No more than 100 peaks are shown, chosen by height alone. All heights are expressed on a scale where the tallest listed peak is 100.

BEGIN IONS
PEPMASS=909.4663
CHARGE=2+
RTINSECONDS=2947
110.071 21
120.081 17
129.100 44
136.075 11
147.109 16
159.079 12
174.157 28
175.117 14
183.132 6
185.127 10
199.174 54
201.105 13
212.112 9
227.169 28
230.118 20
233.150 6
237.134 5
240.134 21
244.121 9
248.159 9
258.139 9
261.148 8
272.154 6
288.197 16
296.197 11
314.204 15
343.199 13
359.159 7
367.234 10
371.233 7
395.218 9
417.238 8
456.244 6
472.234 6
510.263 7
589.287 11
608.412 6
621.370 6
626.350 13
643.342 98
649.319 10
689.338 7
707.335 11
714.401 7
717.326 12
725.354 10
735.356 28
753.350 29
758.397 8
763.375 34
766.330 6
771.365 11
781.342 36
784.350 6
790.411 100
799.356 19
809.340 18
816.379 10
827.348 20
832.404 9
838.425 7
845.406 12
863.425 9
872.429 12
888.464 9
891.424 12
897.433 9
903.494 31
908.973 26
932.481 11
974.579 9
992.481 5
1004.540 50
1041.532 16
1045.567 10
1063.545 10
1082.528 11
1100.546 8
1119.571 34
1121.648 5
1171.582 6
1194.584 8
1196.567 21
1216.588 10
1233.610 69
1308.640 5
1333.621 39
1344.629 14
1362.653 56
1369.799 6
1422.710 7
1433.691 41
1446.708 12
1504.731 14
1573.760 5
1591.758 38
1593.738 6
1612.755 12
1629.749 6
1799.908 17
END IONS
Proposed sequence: LISAAENDTIFPEELR
Assignment confidence: 0.99
Not ruled out: nothing close
Mods: none
Error: -1.5 ppm
Intensity explained: 38%
Bond coverage: 11 of 15
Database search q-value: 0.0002
Cleavage: one end was not made by the enzyme
Order not fixed by the main ion series: P12-L15
Fragment ions: immonium F 120.081, y(1) 175.117, b(3)-H2O 296.197, b(3) 314.204, int ISAA 343.199, b(4)-H2O 367.234, y(5) 643.342, y(6) 790.411, b(9)-H2O 897.433, y(7) 903.494, y(8) 1004.540, y(9) 1119.571, y(10)-NH3 1216.588, y(10) 1233.610, y(11)-H2O 1344.629, y(11) 1362.653, y(12) 1433.691, y(13) 1504.731, y(14)-H2O 1573.760, y(14) 1591.758

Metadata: Proteins were subjected to digestion with trypsin.